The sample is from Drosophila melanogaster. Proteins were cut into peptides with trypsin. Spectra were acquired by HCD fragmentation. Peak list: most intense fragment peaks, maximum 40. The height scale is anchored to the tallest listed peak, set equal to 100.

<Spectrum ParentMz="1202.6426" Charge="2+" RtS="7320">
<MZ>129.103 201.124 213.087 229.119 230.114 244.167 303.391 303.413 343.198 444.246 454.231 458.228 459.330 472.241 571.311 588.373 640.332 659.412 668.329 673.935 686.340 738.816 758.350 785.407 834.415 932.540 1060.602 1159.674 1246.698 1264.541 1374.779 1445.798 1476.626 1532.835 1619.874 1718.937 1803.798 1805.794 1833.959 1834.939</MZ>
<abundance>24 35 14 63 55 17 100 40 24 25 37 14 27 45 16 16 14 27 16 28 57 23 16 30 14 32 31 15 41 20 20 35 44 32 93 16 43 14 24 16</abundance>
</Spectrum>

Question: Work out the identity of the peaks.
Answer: y4 = 459.330, y5 +E = 588.373, y6 +A = 659.412, y9 +SSV = 932.540, y10 +Q = 1060.602, y11 +V = 1159.674, y12 +S = 1246.698, y13 +Q = 1374.779, y14 +A = 1445.798, y15 +S = 1532.835, y16 +S = 1619.874, y17 +V = 1718.937, y18 +D = 1833.959, b3 +SAA = 230.114, b4 +L = 343.198, b5 +E = 472.241, b6 +V = 571.311, b7 +D = 686.340, b8 +V = 785.407, y1-18 = 129.103, b5-18 = 454.231, b7-18 = 668.329, a5 = 444.246, internal-EV-28 = 201.124, internal-EV = 229.119

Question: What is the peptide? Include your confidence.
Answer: SAALEVDVSSAQSVQSSVAEALKK 0.99